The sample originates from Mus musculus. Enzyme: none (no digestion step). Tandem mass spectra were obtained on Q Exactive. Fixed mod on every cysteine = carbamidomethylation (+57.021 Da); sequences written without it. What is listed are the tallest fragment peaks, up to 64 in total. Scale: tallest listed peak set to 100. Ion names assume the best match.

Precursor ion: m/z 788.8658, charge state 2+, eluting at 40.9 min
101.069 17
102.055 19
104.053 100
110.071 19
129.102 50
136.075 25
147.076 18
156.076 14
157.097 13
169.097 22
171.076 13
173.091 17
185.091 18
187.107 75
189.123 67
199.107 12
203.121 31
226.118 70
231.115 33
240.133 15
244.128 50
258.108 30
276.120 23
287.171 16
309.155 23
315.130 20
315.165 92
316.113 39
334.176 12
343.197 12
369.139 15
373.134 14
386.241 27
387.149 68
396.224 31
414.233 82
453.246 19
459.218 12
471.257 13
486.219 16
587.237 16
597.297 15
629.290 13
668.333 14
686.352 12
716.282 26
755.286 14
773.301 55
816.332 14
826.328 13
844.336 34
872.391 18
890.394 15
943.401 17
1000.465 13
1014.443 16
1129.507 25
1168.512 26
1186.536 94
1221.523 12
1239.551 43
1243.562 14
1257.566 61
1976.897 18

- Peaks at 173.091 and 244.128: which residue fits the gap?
  The residue mass of alanine (A) is 71.037, which matches the gap of 71.037.

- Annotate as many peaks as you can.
  189.12 -> y2 +VA, 173.09 -> b2 +AT, 244.13 -> b3 +A, 315.17 -> b4 +A, 414.23 -> b5 +V, 471.26 -> b6 +G, 1000.47 -> b12, 1129.51 -> b13 +E, 1186.54 -> b14 +G, 1257.57 -> b15 +A, 226.12 -> b3-H2O, 396.22 -> b5-H2O, 453.25 -> b6-H2O, 597.30 -> b8-H2O, 668.33 -> b9-H2O, 1168.51 -> b14-H2O, 1239.55 -> b15-H2O, 287.17 -> a4, 386.24 -> a5, 129.10 -> int VG-CO, 157.10 -> int VG, 203.12 -> int MV-CO, 231.12 -> int MV, 258.11 -> int EQ, 315.13 -> int GEQ, 343.20 -> int TAAV, 369.14 -> int EQE-H2O, 387.15 -> int EQE, 101.07 -> immonium Q, 102.06 -> immonium E, 104.05 -> immonium M

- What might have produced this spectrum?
  ATAAVGGSAGEQEGAMVA
Confidence in the match: 99%

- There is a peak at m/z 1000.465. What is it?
  The peak at m/z 1000.465 comes from b12, that is, the first 12 residues (ATAAVGGSAGEQ), charge 1+.